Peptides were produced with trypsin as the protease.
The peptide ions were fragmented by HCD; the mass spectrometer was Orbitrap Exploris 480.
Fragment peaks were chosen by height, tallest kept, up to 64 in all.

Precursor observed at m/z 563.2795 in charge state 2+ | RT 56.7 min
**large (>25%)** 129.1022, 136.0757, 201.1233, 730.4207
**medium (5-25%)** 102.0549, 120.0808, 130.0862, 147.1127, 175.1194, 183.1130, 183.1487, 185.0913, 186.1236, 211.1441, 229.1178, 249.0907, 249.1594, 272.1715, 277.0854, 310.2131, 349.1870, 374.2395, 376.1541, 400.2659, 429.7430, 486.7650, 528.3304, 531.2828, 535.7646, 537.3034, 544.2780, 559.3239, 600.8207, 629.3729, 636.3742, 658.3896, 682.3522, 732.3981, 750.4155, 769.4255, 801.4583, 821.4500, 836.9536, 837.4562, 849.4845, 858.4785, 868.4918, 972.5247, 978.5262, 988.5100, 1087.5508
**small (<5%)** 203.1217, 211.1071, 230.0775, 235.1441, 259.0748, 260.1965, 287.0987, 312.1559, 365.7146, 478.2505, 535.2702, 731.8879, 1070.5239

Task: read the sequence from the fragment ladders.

The neutral mass is 1124.544 Da for the 2+ precursor at m/z 563.2795.

The y series goes from the C-terminus, and its starting value is water plus a proton (19.018):
y1 147.1127: +128.0949 = K
y2 260.1965: +113.0838 = L/I
y3 374.2395: +114.0430 = N
y4 537.3034: +163.0639 = Y
y5 636.3742: +99.0708 = V
y6 750.4155: +114.0413 = N
y7 849.4845: +99.0690 = V
y8 978.5262: +129.0417 = E
Delta (MH+ - last y): 147.03 = M(+15.99)

In the b series, reading runs from the N-terminus and begins at a proton (1.007):
b2 277.0854: +276.0781 = perhaps E + M(+15.99) (order unknown)
b3 376.1541: +99.0687 = V

Matched to M(ox)EVNVYNIK, 1124.554 Da calc. The mass differences alone cannot distinguish L from I.

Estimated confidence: 90%
Fragment annotation: Y immonium 136.0757; y1-H2O 129.1022; y6 750.4155; y7 849.4845; b2 277.0854; p-CH4SO 2+ 531.2828; y1 147.1127; y4 537.3034; a2 249.0907; b3 376.1541; E immonium 102.0549; y5 636.3742; y1-NH3 130.0862; y8 978.5262; y3 374.2395; b3-CH4SO 312.1559; b2-H2O 259.0748; y2 260.1965